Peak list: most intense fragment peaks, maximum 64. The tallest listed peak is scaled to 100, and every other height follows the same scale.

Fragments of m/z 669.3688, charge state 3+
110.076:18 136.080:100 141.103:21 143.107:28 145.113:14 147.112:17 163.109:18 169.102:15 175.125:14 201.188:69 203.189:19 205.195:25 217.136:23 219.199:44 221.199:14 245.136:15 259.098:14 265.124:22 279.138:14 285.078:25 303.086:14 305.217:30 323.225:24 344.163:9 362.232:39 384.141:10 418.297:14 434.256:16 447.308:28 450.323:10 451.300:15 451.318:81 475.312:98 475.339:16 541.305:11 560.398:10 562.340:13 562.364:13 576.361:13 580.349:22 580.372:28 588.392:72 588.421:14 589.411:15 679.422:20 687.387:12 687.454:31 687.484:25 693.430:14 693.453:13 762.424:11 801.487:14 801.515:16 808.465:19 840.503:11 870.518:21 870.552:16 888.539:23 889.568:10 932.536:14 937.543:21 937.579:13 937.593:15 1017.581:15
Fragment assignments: y1+ +K[+304.2054] (451.32) | y2+ +E (580.37) | y3+ +V (679.42) | y4+ +E (808.47) | b1+ +[+304.2054]-G (362.23) | b2+ +I (475.31) | b3+ +I (588.39) | b4+ +V (687.48) | b5+ +N (801.52) | b6+ +S (888.54) | y2-H2O+ (562.34) | b6-H2O+ (870.55) | b7-H2O+ (1017.58) | a3+ (560.40)
Best candidate: [+304.2054]-GIIVNSFYEVEK[+304.2054] (prob. 99%)
Modified residues: an iTRAQ 8-plex tag on the N-terminus and an iTRAQ 8-plex tag on K12; Mass error: -24.9 ppm; Matched intensity: 32%; Cleavages seen: 10 of 11; Organism: Arachis hypogaea; Order not fixed by the main ion series: F7-Y8

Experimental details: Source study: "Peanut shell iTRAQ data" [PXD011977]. This sample is of Arachis hypogaea origin. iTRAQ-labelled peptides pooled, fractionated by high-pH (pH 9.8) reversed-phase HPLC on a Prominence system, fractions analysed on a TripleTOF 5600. Sample conditions: run type: fraction series; material: shell; extract: high-pH reversed-phase peptide fraction; itraq channels: mixed treatment conditions. The digestion used trypsin. The experiment used TripleTOF 5600 as its mass spectrometer.